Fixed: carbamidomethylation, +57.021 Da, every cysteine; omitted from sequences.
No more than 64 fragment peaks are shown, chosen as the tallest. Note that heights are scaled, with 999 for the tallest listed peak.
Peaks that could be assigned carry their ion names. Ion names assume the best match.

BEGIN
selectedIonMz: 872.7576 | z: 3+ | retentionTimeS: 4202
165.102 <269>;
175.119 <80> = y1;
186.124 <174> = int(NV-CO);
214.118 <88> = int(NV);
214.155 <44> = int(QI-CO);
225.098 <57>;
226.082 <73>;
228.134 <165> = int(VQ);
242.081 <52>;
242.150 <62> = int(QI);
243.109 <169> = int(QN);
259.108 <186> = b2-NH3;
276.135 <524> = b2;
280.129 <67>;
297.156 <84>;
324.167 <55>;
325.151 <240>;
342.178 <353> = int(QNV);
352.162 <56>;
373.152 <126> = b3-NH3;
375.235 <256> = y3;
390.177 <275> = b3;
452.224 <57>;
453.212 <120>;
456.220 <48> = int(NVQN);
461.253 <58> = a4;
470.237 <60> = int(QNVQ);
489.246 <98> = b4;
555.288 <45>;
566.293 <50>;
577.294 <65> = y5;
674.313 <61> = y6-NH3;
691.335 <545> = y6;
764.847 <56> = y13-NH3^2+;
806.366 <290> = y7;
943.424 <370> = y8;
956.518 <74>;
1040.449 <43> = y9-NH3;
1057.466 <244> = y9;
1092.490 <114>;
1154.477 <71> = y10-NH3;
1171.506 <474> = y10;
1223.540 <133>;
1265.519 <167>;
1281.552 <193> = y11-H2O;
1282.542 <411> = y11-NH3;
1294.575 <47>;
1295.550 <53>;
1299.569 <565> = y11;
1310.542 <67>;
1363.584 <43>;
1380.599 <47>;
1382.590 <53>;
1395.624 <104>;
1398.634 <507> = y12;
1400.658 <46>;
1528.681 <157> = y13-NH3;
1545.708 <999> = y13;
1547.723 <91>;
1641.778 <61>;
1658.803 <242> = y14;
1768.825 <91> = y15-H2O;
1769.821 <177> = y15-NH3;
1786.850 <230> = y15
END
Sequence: FQNVQNVQIFVQNNHDNSDVTR
Match confidence: 99%
PTMs: none
Formula: C111H170N36O38
Mass error: +1.3 ppm
Backbone bonds with an ion: 16 of 21
Stretches of unproven order: F1-Q2, Q5-V7, S18-D19, V20-T21

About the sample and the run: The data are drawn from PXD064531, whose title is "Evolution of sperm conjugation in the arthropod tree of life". The sample: organism: Cuerna striata; material: spermatostyles (pooled from several males); extract: SDS-PAGE gel slice, in-gel tryptic digest; fraction: gel slice 3. Protein cleavage by trypsin. The spectra were recorded on Orbitrap Fusion Lumos.